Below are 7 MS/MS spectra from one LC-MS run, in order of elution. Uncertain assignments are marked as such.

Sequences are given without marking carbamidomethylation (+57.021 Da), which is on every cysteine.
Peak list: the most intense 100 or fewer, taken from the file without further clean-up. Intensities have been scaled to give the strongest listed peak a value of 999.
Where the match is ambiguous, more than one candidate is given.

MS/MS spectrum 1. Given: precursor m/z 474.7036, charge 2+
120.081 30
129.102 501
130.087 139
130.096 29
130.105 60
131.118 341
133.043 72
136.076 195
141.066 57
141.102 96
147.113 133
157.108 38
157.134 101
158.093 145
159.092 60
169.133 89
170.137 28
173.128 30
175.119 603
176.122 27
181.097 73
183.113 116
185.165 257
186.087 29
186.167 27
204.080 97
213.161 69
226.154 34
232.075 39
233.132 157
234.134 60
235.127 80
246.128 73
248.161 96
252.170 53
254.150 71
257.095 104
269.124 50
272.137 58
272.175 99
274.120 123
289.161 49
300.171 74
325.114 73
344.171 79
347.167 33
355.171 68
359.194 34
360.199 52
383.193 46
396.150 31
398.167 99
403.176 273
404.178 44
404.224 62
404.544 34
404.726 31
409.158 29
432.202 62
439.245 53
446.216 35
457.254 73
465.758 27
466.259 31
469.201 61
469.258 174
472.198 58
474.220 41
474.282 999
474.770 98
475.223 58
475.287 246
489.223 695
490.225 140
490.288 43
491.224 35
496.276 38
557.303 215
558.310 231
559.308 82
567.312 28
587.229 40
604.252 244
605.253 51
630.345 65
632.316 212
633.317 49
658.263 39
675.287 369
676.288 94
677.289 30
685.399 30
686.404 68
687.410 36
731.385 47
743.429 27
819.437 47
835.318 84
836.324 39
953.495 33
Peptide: LCAN(deam)GPCR, 99%
Matched intensity: 28%
Bond coverage: 6 of 7
Measured neutral mass: 947.393 Da
Peak identities: 175.119 y1, 432.202 y3, 489.223 y4, 604.252 y5, 675.287 y6, 835.318 y7, 274.120 b2, 157.108 y1-H2O, 158.093 y1-NH3, 472.198 y4-NH3, 587.229 y5-NH3, 658.263 y6-NH3, 246.128 a2, 133.043 C(cam) immonium, 176.122 y1 13C, 490.225 y4 13C, 491.224 y4 13C2, 605.253 y5 13C, 676.288 y6 13C, 677.289 y6 13C2, 836.324 y7 13C

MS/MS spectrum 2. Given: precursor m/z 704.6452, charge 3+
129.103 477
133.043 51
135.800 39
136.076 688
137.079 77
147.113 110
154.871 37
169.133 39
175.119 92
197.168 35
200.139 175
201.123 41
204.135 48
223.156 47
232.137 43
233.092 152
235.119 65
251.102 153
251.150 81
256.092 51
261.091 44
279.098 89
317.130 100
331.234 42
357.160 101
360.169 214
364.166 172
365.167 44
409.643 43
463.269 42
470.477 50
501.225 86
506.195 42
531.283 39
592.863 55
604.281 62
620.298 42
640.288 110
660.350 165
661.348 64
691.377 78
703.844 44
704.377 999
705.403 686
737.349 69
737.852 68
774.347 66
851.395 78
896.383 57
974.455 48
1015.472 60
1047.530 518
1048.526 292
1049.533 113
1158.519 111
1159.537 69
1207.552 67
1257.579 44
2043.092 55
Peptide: YDGNTSPHSHIQCLHCGK with an M+1 precursor, 98%
Matched intensity: 31%
Bond coverage: 9 of 17
Measured neutral mass: 2110.914 Da (M+1 peak)
Peak identities: 147.113 y1, 204.135 y2, 364.166 y3, 501.225 y4, 774.347 y6, 1015.472 y8, 620.298 y10++, 737.349 y12++, 279.098 b2, 129.103 y1-H2O, 261.091 b2-H2O, 251.102 a2, 133.043 C(cam) immonium, 136.076 Y immonium, 137.079 Y immonium 13C, 365.167 y3 13C, 737.852 y12++ 13C

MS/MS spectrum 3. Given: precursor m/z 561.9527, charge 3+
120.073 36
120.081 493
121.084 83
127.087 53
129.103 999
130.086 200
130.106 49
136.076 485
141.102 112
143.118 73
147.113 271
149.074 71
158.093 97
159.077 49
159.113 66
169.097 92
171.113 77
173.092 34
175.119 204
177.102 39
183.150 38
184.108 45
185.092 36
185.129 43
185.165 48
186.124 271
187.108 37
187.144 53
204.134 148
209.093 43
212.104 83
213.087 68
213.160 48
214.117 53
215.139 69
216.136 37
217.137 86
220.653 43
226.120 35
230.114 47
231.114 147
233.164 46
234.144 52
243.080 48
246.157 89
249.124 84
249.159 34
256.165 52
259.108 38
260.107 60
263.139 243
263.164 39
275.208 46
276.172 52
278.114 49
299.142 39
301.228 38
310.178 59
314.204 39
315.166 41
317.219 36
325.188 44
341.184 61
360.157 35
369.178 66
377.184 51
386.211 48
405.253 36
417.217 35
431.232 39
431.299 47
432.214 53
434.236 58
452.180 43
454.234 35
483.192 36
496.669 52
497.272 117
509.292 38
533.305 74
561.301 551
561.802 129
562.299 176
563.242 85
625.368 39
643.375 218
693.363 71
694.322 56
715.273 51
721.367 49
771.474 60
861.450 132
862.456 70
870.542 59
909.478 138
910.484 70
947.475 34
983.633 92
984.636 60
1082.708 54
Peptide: KSDSEFKPASM(ox)AALGK with an M+1 precursor, 70%
Measured neutral mass: 1682.836 Da (M+1 peak)
Peak identities: 147.113 y1, 204.134 y2, 317.219 y3, 159.113 y3++, 693.363 y7, 861.450 y9, 431.232 y9++, 216.136 b2, 129.103 y1-H2O, 130.086 y1-NH3, 186.124 y2-H2O, 187.108 y2-NH3, 120.081 F immonium, 121.084 F immonium 13C, 130.106 y1-H2O 13C, 862.456 y9 13C

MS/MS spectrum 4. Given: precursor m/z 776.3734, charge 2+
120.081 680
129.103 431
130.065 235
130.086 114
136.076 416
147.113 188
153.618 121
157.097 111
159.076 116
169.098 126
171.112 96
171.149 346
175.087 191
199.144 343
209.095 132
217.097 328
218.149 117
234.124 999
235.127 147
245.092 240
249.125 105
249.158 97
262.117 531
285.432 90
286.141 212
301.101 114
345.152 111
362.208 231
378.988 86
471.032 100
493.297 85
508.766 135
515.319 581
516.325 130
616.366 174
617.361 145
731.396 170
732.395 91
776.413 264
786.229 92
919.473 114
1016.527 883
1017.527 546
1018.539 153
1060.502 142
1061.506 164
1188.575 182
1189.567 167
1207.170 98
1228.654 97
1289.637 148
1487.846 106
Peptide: NFTGDPSTDTPSLAK with an M+1 precursor, 99%
Matched intensity: 60%
Bond coverage: 9 of 14
Measured neutral mass: 1550.732 Da (M+1 peak)
Peak identities: 147.113 y1, 218.149 y2, 515.319 y5, 616.366 y6, 731.396 y7, 919.473 y9, 1016.527 y10, 508.766 y10++, 1188.575 y12, 262.117 b2, 129.103 y1-H2O, 130.086 y1-NH3, 245.092 b2-NH3, 345.152 b3-H2O, 234.124 a2, 159.076 TG internal, 249.125 FT internal, 286.141 PST internal, 120.081 F immonium, 235.127 a2 13C, 516.325 y5 13C, 732.395 y7 13C, 1017.527 y10 13C, 1018.539 y10 13C2

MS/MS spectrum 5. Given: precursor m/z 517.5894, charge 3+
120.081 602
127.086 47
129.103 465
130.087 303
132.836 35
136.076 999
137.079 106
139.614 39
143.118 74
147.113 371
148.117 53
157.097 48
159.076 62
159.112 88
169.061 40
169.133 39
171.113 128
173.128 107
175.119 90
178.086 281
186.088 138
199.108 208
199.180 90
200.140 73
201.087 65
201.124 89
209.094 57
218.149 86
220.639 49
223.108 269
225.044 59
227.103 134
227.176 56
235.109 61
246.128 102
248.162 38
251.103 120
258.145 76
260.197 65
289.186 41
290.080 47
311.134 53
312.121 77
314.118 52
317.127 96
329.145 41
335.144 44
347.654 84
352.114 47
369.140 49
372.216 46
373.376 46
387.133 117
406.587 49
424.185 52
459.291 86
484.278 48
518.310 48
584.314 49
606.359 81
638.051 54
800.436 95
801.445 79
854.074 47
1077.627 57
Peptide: YSPECIGHFGLAAK with an M+1 precursor, 99%
Matched intensity: 63%
Bond coverage: 8 of 13
Measured neutral mass: 1549.746 Da (M+1 peak)
Peak identities: 147.113 y1, 218.149 y2, 289.186 y3, 459.291 y5, 606.359 y6, 372.216 y7++, 800.436 y8, 251.103 b2, 129.103 y1-H2O, 130.087 y1-NH3, 200.140 y2-H2O, 201.124 y2-NH3, 223.108 a2, 143.118 IG-CO internal, 171.113 IG internal, 199.108 PE-CO internal, 227.103 PE internal, 290.080 EC internal, 387.133 PEC internal, 120.081 F immonium, 136.076 Y immonium, 137.079 Y immonium 13C, 148.117 y1 13C, 801.445 y8 13C

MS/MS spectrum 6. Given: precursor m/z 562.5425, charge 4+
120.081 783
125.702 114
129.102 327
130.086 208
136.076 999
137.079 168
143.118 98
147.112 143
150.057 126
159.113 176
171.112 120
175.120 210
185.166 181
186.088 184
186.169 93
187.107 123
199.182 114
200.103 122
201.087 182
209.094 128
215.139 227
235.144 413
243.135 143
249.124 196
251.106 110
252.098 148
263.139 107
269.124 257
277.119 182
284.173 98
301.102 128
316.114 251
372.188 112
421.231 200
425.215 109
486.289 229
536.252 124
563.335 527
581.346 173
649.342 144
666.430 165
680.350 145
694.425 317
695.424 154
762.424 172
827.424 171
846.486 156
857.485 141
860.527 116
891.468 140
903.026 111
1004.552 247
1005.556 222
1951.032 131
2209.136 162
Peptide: AQSVQGLEDAEILEILDHHK with an M+2 precursor, 90%
Matched intensity: 22%
Bond coverage: 9 of 19
Measured neutral mass: 2246.141 Da (M+2 peak)
Peak identities: 147.112 y1, 284.173 y2, 421.231 y3, 536.252 y4, 649.342 y5, 762.424 y6, 891.468 y7, 1004.552 y8, 200.103 b2, 129.102 y1-H2O, 130.086 y1-NH3, 269.124 b3-H2O, 1005.556 y8 13C

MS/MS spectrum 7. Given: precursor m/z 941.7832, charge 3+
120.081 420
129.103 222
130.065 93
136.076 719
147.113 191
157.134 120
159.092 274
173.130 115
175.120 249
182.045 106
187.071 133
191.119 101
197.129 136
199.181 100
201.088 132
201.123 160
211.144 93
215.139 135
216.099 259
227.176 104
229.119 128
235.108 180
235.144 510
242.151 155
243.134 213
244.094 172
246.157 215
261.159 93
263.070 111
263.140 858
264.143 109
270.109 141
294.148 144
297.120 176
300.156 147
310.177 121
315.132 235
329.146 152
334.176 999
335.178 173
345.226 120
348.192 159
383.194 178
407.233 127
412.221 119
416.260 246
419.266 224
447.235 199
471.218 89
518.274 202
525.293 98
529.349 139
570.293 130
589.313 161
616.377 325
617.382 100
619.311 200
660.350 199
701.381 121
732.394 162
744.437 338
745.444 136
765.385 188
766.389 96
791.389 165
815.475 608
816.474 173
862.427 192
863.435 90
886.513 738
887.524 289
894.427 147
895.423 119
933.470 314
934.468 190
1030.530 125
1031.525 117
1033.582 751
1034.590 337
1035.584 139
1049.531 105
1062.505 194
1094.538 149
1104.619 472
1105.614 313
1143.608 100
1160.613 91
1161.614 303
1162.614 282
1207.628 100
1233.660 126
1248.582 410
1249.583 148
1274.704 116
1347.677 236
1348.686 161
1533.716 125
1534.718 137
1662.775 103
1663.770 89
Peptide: VYAILGDGELEEGEVWEAAMAAAHYK with an M+1 precursor, 99%
Matched intensity: 36%
Bond coverage: 16 of 25
Measured neutral mass: 2822.328 Da (M+1 peak)
Peak identities: 147.113 y1, 310.177 y2, 447.235 y3, 518.274 y4, 589.313 y5, 660.350 y6, 791.389 y7, 862.427 y8, 933.470 y9, 1062.505 y10, 1248.582 y11, 1533.716 y14, 1662.775 y15, 263.140 b2, 334.176 b3, 732.394 b7, 129.103 y1-H2O, 235.144 a2, 300.156 GEL internal, 348.192 YAI internal, 136.076 Y immonium, 159.092 W immonium, 264.143 b2 13C, 335.178 b3 13C, 863.435 y8 13C, 934.468 y9 13C, 1249.583 y11 13C, 1534.718 y14 13C, 1663.770 y15 13C

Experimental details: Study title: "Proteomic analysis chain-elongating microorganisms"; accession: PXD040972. A chain-elongating enrichment culture dominated by Clostridium kluyveri was grown in batch bioreactors with ethanol as the only substrate (or with added acetate or butyrate) to test whether the catabolic stoichiometry shifts, for example to direct ethanol-to-hexanoate conversion. Whole-cell shotgun proteomics compared biomass from the inoculum with samples taken at the start of later metabolic phases of the ethanol-only batch, each injected in technical replicate. Sample details: organism: Clostridium kluyveri-dominated enrichment culture; material: cell pellet; medium: mineral medium. Peptides were generated by digestion with trypsin. Instrument: Q Exactive, HCD.